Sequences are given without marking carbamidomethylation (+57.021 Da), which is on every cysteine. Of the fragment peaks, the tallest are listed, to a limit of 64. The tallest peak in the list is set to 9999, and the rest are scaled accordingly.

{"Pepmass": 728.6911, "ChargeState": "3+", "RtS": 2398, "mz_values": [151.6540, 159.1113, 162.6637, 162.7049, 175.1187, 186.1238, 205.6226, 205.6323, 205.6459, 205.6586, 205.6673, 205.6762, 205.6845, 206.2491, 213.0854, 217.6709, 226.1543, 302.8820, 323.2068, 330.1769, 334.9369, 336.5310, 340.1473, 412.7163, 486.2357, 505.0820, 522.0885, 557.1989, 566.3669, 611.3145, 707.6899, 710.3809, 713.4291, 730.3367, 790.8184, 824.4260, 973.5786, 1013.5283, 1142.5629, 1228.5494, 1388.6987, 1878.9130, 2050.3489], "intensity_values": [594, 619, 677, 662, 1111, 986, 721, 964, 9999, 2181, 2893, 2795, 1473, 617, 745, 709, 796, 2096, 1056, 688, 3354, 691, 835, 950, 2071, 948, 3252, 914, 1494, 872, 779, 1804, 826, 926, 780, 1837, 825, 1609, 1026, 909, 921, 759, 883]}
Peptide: [Delta:H(2)C(2)]-ERVEAVNM[Oxidation]AEGIIHDTETK (30%) / something unlisted (70%)
Measured neutral mass: 2183.051 Da
Labelled peaks:
412.7163,b7++
486.2357,b8++
611.3145,b5
710.3809,b6
730.3367,y6
824.4260,b7
1013.5283,y9
1142.5629,y10
1228.5494,b11

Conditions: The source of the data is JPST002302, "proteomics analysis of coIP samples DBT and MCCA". The origin of the sample is Mus musculus. The enzyme used for digestion was trypsin. The peptide ions were fragmented by HCD; the mass spectrometer was Q Exactive.